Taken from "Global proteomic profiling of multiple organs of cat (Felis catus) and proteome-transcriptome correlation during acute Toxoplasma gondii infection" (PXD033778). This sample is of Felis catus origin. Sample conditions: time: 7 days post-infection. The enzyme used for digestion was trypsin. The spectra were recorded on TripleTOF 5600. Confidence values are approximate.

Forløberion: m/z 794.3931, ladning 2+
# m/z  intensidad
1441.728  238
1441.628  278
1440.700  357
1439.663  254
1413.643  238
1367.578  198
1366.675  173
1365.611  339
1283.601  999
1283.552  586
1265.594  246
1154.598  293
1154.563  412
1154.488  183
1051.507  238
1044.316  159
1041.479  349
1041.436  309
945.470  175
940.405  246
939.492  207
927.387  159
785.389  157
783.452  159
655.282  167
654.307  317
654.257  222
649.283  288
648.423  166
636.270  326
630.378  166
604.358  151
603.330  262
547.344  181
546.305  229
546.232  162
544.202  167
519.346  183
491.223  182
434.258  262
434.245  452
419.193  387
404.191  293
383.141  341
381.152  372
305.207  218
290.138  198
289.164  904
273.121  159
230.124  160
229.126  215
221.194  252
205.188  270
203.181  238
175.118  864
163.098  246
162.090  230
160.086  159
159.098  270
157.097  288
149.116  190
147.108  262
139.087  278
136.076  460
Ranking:
1) [+304.2054]-ELTYQTEEDR: high
Modifications: an iTRAQ 8-plex tag on the N-terminus
Theoretical neutral mass: 1586.7731 Da
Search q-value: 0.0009
Order not fixed by the main ion series: Y4-Q5, T6-E7, E8-D9
Matched peaks:
  175.118 y(1)
  419.193 y(3)
  649.283 y(5)
  940.405 y(7)
  1041.436 y(8)
  434.258 b(1)
  547.344 b(2)
  939.492 b(5)
  1413.643 b(9)
  273.121 y(2)-17
  630.378 b(3)-18
  519.346 a(2)
  785.389 parent-18^2
  136.076 imm(Y)